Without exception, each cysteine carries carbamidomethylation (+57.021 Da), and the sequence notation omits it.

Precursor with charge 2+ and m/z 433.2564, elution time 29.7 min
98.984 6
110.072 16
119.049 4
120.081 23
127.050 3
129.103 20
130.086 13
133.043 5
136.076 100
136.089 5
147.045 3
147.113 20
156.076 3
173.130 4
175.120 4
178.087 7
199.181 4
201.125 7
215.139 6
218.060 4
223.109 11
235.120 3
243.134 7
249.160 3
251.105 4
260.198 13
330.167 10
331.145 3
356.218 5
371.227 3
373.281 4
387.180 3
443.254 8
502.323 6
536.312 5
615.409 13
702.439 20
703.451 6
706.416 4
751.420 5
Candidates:
1) YSLELIK	near certain, 98%
PTMs: none
Chemical formula: C41H68N8O12
Matched intensity: 69%
Backbone bonds with an ion: 6 of 6
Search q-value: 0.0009
Order not fixed by the main ion series: none
Fragment matches:
y1-H2O 129.103
y1-NH3 130.086
Y immonium 136.076
y1 147.113
internal-SL-CO 173.130
internal-SL 201.125
internal-LE-CO 215.139
a2 223.109
internal-LE 243.134
b2 251.105
y2 260.198
internal-SLE 330.167
internal-LEL 356.218
y3 373.281
internal-SLEL 443.254
y4 502.323
y5 615.409
y6 702.439

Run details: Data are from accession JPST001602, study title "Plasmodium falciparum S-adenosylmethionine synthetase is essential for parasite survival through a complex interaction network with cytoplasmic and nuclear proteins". Recorded for this sample: organism: Plasmodium falciparum; strain: NF54; extract: streptavidin pull-down of biotinylated proteins; method: nanoLC-MS/MS Orbitrap Exploris 480 DDA positive mode. The proteins had been digested by trypsin. Fragmented by HCD.